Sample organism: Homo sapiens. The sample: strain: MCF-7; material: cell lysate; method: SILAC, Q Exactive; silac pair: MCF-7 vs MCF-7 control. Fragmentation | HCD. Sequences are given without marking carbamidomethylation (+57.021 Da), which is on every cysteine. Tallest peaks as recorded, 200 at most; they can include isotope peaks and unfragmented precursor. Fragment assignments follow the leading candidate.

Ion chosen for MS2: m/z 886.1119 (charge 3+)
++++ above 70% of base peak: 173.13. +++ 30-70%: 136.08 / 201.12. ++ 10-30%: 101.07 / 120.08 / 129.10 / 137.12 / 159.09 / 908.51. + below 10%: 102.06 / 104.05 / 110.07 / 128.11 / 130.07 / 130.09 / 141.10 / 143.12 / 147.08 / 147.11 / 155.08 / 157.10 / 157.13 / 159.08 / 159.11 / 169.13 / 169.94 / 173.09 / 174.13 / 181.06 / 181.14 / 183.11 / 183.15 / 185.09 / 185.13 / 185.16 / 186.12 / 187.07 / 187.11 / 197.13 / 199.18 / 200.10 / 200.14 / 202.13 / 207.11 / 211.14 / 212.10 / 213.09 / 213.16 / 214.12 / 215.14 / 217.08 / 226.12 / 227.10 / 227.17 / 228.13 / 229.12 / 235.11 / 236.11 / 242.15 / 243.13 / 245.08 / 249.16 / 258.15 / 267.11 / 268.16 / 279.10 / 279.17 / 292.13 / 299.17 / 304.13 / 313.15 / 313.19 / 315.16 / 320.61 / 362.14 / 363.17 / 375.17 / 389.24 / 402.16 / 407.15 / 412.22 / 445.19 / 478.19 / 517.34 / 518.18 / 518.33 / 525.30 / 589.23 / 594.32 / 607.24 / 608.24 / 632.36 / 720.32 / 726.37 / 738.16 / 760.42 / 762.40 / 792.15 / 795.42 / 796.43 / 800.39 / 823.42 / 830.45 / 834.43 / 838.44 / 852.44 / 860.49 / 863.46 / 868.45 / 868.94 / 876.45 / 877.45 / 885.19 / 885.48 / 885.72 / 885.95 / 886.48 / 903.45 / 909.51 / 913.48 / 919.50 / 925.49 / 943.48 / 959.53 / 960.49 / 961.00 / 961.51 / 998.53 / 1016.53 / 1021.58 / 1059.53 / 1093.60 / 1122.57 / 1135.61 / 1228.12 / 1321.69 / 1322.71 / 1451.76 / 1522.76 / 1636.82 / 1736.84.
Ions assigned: 173.13 [a2], 201.12 [b2], 136.08 [Y immonium], 129.10 [y1-H2O], 101.07 [Q immonium], 159.09 [W immonium], 908.51 [y7], 174.13 [a2 isotope], 795.42 [y6], 632.36 [y5], 292.13 [internal-YQ], 185.13 [internal-AI], 245.08 [internal-ED], 478.19 [internal-DYQA], 868.45 [y14++], 102.06 [E immonium], 185.16 [internal-IV-CO], 157.13 [internal-AI-CO], 147.11 [y1], 200.10 [internal-QA], 909.51 [y7 isotope], 517.34 [y4], 200.14 [internal-NI-CO], 363.17 [internal-YQA], 1636.82 [y13], 796.43 [y6 isotope], 183.11 [b2-H2O], 407.15 [internal-DYQ], 229.12 [internal-VE], 217.08 [internal-ED-CO], 445.19 [b4], 130.09 [y1-NH3], 243.13 [internal-LE], 227.17 [internal-IL], 199.18 [internal-IL-CO], 518.33 [y4 isotope], 279.10 [internal-DY], 202.13 [b2 isotope], 215.14 [internal-LE-CO], 228.13 [internal-NI], 159.08 [internal-DA-CO], 213.16 [internal-IV], 313.19 [internal-QAI], 389.24 [y3], 258.15 [y2-H2O], 187.07 [internal-DA]
Candidate: TVEDYQAIVDAEWNILYDKLEK isolated at M+1
Confidence in the match: 75%
Competing matches: TVEDYQAIVDAEWN[Deamidated]ILYDKLEK - 10%
Protein match: T-complex protein 1 subunit eta (CCT7, Q99832) | Location: 259-280 | Species: Homo sapiens | Neutral mass: 2655.314 Da (M+1 peak)